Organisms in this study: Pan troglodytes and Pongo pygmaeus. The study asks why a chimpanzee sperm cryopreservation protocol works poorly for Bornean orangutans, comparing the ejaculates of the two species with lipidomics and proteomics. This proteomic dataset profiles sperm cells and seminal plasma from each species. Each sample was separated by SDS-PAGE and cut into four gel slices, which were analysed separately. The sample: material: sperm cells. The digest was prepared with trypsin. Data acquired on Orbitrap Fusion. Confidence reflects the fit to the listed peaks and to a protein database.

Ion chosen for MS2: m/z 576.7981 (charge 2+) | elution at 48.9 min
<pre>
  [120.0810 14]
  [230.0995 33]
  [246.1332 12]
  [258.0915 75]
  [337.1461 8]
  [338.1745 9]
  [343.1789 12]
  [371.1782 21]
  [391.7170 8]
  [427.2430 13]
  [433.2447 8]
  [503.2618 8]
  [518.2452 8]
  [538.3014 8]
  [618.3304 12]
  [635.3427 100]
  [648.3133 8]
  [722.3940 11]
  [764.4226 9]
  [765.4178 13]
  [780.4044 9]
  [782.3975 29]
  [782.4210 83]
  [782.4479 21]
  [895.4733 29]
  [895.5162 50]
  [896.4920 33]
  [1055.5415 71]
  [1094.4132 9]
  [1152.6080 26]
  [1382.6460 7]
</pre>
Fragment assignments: 538.3014 is y4; 635.3427 is y5 +P; 782.4210 is y6 +F; 391.7170 is y6++; 895.5162 is y7 +I; 1055.5415 is y8 +C(cam); 258.0915 is b2 +PC(cam); 371.1782 is b3 +I; 518.2452 is b4 +F; 618.3304 is y5-NH3; 764.4226 is y6-H2O; 230.0995 is a2; 343.1789 is a3; 120.0810 is immonium F
Best hit: PC(cam)IFPSIYR 99%
Mods: carbamidomethylation on C2; Chemical formula: C54H81N13O13S; Calculated monoisotopic mass: 1151.5798 Da; Share of listed intensity explained: 66%; Backbone bonds with an ion: 5 of 8; Source protein: Epididymal sperm binding protein 1 (ELSPBP1, H2R5Y1); Stretches of unproven order: S6-R9